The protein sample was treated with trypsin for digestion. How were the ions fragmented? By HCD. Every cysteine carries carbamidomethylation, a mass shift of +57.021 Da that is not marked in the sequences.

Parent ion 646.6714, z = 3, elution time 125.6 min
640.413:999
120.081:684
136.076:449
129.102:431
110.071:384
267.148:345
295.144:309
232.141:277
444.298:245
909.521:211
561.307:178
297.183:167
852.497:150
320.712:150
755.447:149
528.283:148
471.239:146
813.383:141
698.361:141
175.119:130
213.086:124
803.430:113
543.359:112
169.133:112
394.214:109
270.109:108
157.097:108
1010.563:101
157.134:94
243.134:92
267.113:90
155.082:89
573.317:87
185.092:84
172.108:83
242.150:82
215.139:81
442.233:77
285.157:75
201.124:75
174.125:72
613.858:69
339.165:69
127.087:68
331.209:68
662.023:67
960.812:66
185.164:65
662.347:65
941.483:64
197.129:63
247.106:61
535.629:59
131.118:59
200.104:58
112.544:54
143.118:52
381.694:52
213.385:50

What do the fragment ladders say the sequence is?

The precursor appears at m/z 646.6714 with charge 3+; its neutral mass is 1936.992 Da.

y series, C-terminal residue first, counted from water plus a proton (19.018):
y1 175.119: +156.101 = R
y2 232.141: +57.022 = G
y3 331.209: +99.068 = V
y4 444.298: +113.089 = L/I
y5 543.359: +99.061 = V
y6 640.413: +97.054 = P
y7 755.447: +115.034 = D
y8 852.497: +97.050 = P
y9 909.521: +57.024 = G
y10 1010.563: +101.042 = T
The last y ion falls 927.44 short of MH+, which corresponds to a stretch that the mass alone does not identify

b ladder from the N-terminus, baseline proton = 1.007:
b2 295.144: +294.137 = a mass that would fit F + F
b3 394.214: +99.070 = V

Between the cleavages of b 394.214 and y 1010.563, by the precursor mass: 534.23 = a stretch that the mass alone does not identify

Putting the steps together: {294.137}V{534.23}TGPDPVLVGR. This is not a full sequence. Leu and Ile weigh the same, so both are written L.

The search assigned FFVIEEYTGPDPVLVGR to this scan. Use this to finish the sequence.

The gap of 294.137 is FF, calculated 294.137.
The gap of 534.23 is IEEY, calculated 534.233.
Total: 1936.993 Da calculated, 1936.992 Da from the precursor.

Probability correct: 99%
Marked peaks: 120.081 = Imm-F; 127.087 = GP-CO internal; 129.102 = VG-CO internal; 136.076 = Imm-Y; 155.082 = GP internal; 157.097 = VG internal; 169.133 = PV-CO internal; 175.119 = y1; 185.092 = PD-CO internal; 197.129 = PV internal; 213.086 = PD internal; 215.139 = IE-CO internal; 232.141 = y2; 243.134 = IE internal; 267.148 = a2; 270.109 = GPD internal; 295.144 = b2; 320.712 = y6++; 331.209 = y3; 394.214 = b3; 444.298 = y4; 543.359 = y5; 640.413 = y6; 755.447 = y7; 852.497 = y8; 909.521 = y9; 1010.563 = y10